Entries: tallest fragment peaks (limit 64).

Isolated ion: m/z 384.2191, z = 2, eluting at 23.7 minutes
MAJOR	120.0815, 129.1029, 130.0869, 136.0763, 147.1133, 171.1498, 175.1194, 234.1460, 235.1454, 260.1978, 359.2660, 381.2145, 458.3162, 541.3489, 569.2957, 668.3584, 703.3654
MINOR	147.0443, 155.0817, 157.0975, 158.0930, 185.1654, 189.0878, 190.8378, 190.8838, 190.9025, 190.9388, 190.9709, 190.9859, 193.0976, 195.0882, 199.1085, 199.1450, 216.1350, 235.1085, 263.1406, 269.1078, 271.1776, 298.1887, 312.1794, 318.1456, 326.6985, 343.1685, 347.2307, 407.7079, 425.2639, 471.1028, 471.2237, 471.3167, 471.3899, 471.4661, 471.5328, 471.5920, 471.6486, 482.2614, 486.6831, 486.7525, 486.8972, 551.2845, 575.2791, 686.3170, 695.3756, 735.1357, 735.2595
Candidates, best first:
1. VVSTFSK [99%]
Modified residues: none
Chemical formula: C35H58N8O11
Matched intensity: 46%
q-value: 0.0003
Protein: Protein virilizer homolog (VIRMA, Q69YN4)
Protein positions: 1382-1388
Species: Homo sapiens
Observed mass: 766.424 Da
Order not fixed by the main ion series: none
Peak assignments:
  129.1029 y1-H2O
  171.1498 a2
  569.2957 y5
  147.1133 y1
  234.1460 y2
  120.0815 F immonium
  130.0869 y1-NH3
  381.2145 y3
  668.3584 y6
  216.1350 y2-H2O
  199.1450 b2
  482.2614 y4
  551.2845 y5-H2O

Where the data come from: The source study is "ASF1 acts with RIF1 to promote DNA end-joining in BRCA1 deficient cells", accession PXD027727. The biological source of the sample is Homo sapiens. Experimental condition: strain: HEK293T; material: cells; genotype: SFB tag knock-in at endogenous RIF1 N-terminus; treatment: bait: SFB-RIF1; extract: chromatin fraction, tandem affinity purification. Digestion was done with trypsin. Note that the data were acquired on Q Exactive HF with HCD fragmentation.